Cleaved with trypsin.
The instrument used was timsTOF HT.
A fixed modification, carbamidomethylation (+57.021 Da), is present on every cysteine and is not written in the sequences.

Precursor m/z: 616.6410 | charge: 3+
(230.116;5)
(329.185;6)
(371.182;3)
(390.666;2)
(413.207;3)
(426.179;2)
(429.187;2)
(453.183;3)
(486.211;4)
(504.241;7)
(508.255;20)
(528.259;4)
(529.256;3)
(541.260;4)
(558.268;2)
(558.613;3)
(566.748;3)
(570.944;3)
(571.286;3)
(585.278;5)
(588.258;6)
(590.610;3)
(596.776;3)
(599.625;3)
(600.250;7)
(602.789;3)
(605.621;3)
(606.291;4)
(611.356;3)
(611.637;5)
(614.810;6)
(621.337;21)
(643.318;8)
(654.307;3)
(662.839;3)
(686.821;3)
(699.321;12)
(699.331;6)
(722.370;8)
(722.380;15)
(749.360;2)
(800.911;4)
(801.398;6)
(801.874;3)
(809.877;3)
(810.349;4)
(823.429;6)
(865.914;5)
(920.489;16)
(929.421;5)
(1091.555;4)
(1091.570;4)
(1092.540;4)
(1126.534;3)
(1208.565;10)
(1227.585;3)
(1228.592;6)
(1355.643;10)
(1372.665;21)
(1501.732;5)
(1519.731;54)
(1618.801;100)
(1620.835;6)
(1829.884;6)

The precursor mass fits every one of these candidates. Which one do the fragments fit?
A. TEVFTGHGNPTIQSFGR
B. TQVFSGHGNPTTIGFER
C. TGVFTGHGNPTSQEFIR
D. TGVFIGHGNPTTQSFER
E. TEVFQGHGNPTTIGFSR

B, TQVFSGHGNPTTIGFER. b and y ions matched: 0 for A, 18 for B, 2 for C, 1 for D and 0 for E.

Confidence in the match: firm, 99%
Peak assignments: 230.116 is b2+; 329.185 is b3+; 429.187 is int FSGH; 504.241 is b10-H2O++; 508.255 is y4+; 606.291 is y11-NH3++; 614.810 is y11++; 621.337 is y5+; 643.318 is y12++; 686.821 is y13++; 699.331 is b14++; 722.380 is y6+; 800.911 is y15-H2O++; 801.398 is y15-NH3++; 823.429 is y7+; 920.489 is y8+; 1091.555 is y10+; 1126.534 is b11+; 1227.585 is b12+; 1228.592 is y11+; 1355.643 is y13-NH3+; 1372.665 is y13+; 1501.732 is y14-H2O+; 1519.731 is y14+; 1618.801 is y15+